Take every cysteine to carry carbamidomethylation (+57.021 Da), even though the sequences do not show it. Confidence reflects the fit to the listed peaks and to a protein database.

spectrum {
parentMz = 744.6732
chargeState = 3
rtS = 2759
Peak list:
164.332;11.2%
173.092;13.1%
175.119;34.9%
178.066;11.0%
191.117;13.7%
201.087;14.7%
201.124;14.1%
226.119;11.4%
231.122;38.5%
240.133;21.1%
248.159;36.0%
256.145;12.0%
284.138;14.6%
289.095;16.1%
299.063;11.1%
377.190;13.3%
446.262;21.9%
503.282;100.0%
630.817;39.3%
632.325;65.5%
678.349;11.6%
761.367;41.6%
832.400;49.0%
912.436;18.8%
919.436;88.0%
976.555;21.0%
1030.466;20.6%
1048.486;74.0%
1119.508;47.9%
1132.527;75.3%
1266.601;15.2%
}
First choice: EKHPWCQFAESAEEGPTTK (confidence 99%)
Mods: only the fixed ones | Monoisotopic mass: 2230.9953 Da | Precursor error: +1.1 ppm | Matched intensity: 69% | From protein: Beta-ureidopropionase (DPMN_001585, A0A9D4RQZ1) | Protein's organism: Dreissena polymorpha | Neutral mass: 2230.998 Da | Residues the ladder does not order: E1-W5, C6-Q7, P16-T17, T18-K19
Fragment matches: 173.09: internal-AE-CO, 201.09: internal-AE, 240.13: b2-H2O, 248.16: y2, 256.15: internal-PW-CO, 284.14: internal-PW, 289.10: internal-CQ, 377.19: b3-H2O, 446.26: y4, 503.28: y5, 632.33: y6, 678.35: b5, 761.37: y7, 832.40: y8, 919.44: y9, 1030.47: y10-H2O, 1048.49: y10, 1119.51: y11, 1266.60: y12

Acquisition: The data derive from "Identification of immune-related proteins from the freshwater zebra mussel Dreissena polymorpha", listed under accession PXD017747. Organism: Dreissena polymorpha. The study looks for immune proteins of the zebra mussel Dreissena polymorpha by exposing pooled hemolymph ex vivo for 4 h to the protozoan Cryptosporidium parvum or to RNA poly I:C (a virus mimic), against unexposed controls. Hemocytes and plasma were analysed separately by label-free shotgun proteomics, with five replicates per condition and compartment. The protein sample was treated with trypsin for digestion. The data come from Q Exactive HF.